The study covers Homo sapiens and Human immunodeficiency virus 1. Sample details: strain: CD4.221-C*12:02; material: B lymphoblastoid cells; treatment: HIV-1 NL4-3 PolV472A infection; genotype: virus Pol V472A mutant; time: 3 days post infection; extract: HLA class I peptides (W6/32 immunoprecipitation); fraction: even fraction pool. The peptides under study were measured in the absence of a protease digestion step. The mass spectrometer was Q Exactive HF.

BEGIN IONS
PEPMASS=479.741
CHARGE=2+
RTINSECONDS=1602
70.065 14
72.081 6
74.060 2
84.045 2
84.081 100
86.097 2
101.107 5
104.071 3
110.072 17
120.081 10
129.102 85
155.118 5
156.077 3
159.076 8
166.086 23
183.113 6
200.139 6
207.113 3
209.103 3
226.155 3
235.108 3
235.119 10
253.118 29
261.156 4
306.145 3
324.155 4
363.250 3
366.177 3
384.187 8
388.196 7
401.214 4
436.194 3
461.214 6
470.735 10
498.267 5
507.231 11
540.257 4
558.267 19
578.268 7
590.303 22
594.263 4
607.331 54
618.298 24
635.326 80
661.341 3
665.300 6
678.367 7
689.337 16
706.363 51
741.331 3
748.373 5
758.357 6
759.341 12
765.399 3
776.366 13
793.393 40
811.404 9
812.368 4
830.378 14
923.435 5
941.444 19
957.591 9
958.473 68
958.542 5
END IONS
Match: KASNPHASF
Assignment confidence: almost certain, 99%
Modified residues: none
Elemental formula: C42H63N13O13
Theoretical neutral mass: 957.4668 Da
Share of listed intensity explained: 75%
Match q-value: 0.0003
Taxon: Homo sapiens
Neutral mass: 957.467 Da
Stretches of unproven order: S3-N4
Interpreted peaks: immonium P 70.065, immonium K-NH3 84.081, a1 101.107, immonium H 110.072, immonium F 120.081, int AS 159.076, y1 166.086, b2-NH3 183.113, b2 200.139, int HA 209.103, y2-H2O 235.108, int PH 235.119, y2 253.118, y3-H2O 306.145, y3 324.155, b4-NH3 384.187, b8-H2O 2+ 388.196, b4 401.214, int SNPH 436.194, y4 461.214, parent-H2O 2+ 470.735, b5 498.267, y5-H2O 540.257, y5 558.267, a6 607.331, b6-NH3 618.298, b6 635.326, a7 678.367, b7-NH3 689.337, b7 706.363, y7-H2O 741.331, y7 759.341, a8 765.399, b8-NH3 776.366, b8 793.393, y8-H2O 812.368, y8 830.378, parent 958.473